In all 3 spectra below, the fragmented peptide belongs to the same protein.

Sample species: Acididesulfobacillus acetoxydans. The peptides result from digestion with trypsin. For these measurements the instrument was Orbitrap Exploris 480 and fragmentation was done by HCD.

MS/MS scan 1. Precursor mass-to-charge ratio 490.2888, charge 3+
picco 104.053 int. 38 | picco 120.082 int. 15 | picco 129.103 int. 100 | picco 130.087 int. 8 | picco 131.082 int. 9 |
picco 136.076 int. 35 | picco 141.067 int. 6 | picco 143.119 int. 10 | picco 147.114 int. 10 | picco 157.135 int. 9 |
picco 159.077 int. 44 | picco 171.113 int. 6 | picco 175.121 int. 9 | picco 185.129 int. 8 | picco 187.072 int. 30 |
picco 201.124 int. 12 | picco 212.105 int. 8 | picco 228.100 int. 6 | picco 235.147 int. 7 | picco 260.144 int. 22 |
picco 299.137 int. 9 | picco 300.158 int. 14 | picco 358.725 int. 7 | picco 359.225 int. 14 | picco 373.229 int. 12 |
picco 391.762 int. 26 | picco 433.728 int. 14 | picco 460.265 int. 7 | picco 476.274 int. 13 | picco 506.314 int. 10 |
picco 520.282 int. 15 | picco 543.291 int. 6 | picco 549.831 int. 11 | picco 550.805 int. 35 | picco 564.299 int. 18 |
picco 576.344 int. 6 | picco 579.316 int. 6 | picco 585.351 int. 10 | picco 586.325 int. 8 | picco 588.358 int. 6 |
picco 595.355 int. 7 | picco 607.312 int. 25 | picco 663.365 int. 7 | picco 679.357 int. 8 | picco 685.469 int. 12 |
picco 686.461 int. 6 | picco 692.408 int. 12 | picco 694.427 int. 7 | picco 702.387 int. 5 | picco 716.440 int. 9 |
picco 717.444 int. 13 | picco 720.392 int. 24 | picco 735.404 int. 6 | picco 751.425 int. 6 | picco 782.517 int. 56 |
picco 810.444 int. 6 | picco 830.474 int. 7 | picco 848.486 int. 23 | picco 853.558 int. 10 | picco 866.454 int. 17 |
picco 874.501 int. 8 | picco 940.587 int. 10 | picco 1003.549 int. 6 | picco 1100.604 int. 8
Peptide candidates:
1. DALASASAPPIKSIK (prob. 0.99)
Fragment ions: 147.114 [y1]; 685.469 [y6]; 782.517 [y7]; 391.762 [y7++]; 853.558 [y8]; 940.587 [y9]; 506.314 [y10++]; 549.831 [y11++]; 585.351 [y12++]; 187.072 [b2]; 300.158 [b3]; 129.103 [y1-H2O]; 130.087 [y1-NH3]; 576.344 [y12-H2O++]; 159.077 [a2]

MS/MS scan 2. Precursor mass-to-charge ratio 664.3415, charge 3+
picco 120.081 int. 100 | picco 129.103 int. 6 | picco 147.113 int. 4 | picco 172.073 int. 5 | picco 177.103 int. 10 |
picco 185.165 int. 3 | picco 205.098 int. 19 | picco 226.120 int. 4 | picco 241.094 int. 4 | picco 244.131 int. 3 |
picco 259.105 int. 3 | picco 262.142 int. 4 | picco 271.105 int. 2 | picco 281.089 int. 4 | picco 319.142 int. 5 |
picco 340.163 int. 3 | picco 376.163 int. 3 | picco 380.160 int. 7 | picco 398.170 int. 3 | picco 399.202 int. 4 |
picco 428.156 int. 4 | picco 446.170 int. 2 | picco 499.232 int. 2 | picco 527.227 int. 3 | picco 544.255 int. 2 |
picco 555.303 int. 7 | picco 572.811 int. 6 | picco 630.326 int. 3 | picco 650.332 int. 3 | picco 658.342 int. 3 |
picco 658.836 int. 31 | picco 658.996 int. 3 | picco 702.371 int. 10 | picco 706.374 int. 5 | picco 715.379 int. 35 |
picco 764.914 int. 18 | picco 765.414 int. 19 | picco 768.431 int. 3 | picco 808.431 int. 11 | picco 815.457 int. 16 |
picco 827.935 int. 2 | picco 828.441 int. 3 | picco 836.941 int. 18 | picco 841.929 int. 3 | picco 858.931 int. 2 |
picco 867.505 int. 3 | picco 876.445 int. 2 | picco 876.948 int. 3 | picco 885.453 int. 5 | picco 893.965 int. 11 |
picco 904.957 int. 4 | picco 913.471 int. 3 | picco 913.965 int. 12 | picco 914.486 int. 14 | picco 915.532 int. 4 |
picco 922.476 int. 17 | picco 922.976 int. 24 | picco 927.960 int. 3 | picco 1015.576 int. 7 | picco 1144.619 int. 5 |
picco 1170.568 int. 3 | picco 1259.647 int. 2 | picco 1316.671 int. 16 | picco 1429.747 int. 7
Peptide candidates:
1. FGNGSVLGDETVLFRHDK (prob. 0.99)
Fragment ions: 147.113 [y1]; 262.142 [y2]; 399.202 [y3]; 555.303 [y4]; 702.371 [y5]; 815.457 [y6]; 1015.576 [y8]; 1144.619 [y9]; 572.811 [y9++]; 1259.647 [y10]; 630.326 [y10++]; 1316.671 [y11]; 658.836 [y11++]; 1429.747 [y12]; 715.379 [y12++]; 764.914 [y13++]; 808.431 [y14++]; 836.941 [y15++]; 893.965 [y16++]; 922.476 [y17++]; 205.098 [b2]; 319.142 [b3]; 376.163 [b4]; 129.103 [y1-H2O]; 244.131 [y2-H2O]; 706.374 [y12-H2O++]; 827.935 [y15-H2O++]; 885.453 [y16-NH3++]; 913.471 [y17-H2O++]; 913.965 [y17-NH3++]; 446.170 [b5-NH3]; 544.255 [b6-H2O]; 177.103 [a2]; 658.342 [parent-H2O+++]; 172.073 [internal-GN]; 241.094 [internal-NGS-H2O]; 259.105 [internal-NGS]; 120.081 [F immonium]; 765.414 [y13++ iso1]; 828.441 [y15-H2O++ iso1]; 922.976 [y17++ iso1]

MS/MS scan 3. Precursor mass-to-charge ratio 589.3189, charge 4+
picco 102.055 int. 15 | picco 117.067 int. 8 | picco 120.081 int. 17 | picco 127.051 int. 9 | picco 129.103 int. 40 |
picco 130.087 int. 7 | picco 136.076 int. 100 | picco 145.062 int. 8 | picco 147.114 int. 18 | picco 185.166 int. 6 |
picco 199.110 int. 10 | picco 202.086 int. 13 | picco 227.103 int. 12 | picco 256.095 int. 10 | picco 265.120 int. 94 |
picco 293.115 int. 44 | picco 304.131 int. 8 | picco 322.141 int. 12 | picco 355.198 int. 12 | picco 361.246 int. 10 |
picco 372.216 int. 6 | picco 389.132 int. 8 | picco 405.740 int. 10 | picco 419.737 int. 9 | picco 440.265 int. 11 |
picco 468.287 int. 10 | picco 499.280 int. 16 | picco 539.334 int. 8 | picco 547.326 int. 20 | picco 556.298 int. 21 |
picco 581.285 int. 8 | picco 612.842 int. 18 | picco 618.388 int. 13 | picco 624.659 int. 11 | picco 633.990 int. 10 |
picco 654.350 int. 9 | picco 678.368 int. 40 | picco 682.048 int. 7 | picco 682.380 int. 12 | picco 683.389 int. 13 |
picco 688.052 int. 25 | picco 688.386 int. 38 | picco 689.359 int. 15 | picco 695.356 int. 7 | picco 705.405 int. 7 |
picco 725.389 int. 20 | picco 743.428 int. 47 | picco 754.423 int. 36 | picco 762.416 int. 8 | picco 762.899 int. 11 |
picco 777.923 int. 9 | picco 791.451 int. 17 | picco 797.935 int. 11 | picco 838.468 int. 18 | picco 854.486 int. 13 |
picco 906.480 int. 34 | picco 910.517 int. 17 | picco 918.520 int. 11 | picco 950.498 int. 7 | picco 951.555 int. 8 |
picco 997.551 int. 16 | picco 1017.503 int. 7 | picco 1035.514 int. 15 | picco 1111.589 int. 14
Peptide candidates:
1. YEPEKIADALLNSGVADKVGHK (prob. 0.99)
Fragment ions: 147.114 [y1]; 440.265 [y4]; 683.389 [y6]; 754.423 [y7]; 910.517 [y9]; 997.551 [y10]; 499.280 [y10++]; 1111.589 [y11]; 556.298 [y11++]; 612.842 [y12++]; 762.416 [y15++]; 797.935 [y16++]; 854.486 [y17++]; 918.520 [y18++]; 688.052 [y20+++]; 293.115 [b2]; 1017.503 [b9]; 129.103 [y1-H2O]; 130.087 [y1-NH3]; 265.120 [a2]; 117.067 [internal-SG-CO]; 127.051 [internal-SG-H2O]; 145.062 [internal-SG]; 199.110 [internal-EP-CO]; 227.103 [internal-EP]; 355.198 [internal-PEK]; 468.287 [internal-PEKI]; 654.350 [internal-PEKIAD]; 102.055 [E immonium]; 136.076 [Y immonium]; 688.386 [y20+++ iso1]

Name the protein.
CO dehydrogenase/acetyl-CoA synthase delta subunit, TIM barrel (DEACI_1303, A0A8S0VXF1).

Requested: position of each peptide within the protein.
DALASASAPPIKSIK (51-65), FGNGSVLGDETVLFRHDK (66-83), YEPEKIADALLNSGVADKVGHK (379-400).

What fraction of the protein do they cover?
Covered residues: 55/443 (12%).